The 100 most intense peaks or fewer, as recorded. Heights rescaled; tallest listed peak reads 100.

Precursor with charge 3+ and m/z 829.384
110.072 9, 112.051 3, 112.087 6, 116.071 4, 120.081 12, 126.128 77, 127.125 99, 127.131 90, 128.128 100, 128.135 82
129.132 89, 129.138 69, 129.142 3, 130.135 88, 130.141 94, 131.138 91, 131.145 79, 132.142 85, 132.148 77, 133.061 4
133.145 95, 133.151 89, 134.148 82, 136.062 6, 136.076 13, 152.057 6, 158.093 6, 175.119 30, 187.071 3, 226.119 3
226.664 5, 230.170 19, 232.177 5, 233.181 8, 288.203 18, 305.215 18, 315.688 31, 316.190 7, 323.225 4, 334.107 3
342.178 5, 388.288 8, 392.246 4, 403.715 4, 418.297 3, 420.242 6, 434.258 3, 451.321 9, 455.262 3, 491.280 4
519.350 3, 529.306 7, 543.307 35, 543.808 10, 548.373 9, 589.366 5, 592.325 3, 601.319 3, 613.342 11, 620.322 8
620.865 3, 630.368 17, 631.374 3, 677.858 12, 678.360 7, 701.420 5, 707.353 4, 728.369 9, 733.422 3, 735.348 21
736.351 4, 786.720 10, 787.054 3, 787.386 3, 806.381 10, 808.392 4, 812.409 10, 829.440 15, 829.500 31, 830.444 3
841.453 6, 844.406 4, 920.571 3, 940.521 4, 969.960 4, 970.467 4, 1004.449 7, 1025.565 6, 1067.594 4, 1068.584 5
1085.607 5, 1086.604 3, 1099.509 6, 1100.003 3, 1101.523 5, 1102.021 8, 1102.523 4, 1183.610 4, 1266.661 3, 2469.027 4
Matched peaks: imm(R-17) 112.087, reporter ion 126.128, reporter ion 127.125, reporter ion 127.131, reporter ion 128.128, reporter ion 128.135, reporter ion 129.132, reporter ion 129.138, reporter ion 129.142, reporter ion 130.135, reporter ion 130.141, reporter ion 131.138, reporter ion 131.145, reporter ion 132.142, reporter ion 132.148, reporter ion 133.145, reporter ion 133.151, reporter ion 134.148, y1-17 158.093, y1 175.119, y2 288.203, intact tag 305.215, y5^2 315.688, y5^2 M+1 316.190, int(DAM(ox)) 334.107, a1 392.246, b1 420.242, b2 491.280, y10^2 543.307, y10^2 M+1 543.808, a3 592.325, y5-17 613.342, b3 620.322, y5 630.368, y5 M+1 631.374, a4 707.353, y6-17 728.369, b4 735.348, b4 M+1 736.351, b5 806.381, y7-17 841.453, y8-17 940.521, b7-64 1004.449, y10-18 1067.594, y10-17 1068.584, y10 1085.607, y10 M+1 1086.604, y11-17 1183.610
Rank 1: (tmtpro)-DAEDAM(ox)DAM(ox)DGAVLDGRELR
Confidence: 0.90
Competing matches: n/a
Monoisotopic mass: 2485.1386 Da
Matched intensity: 84%
Backbone bonds with an ion: 9 of 19
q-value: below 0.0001
Protein match: Serine/arginine-rich splicing factor 2 (SRSF2, Q01130)
Location: 67-86
Order not fixed by the main ion series: M6-D10, G11-D15, G16-E18

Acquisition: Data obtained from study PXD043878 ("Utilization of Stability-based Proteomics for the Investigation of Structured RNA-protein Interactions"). The sample under study is from Homo sapiens. Conditions of this sample: strain: LNCaP; material: nuclear lysate. Cleavage enzyme: trypsin. Peptides were fragmented with HCD and the spectra were recorded on Orbitrap Exploris 480.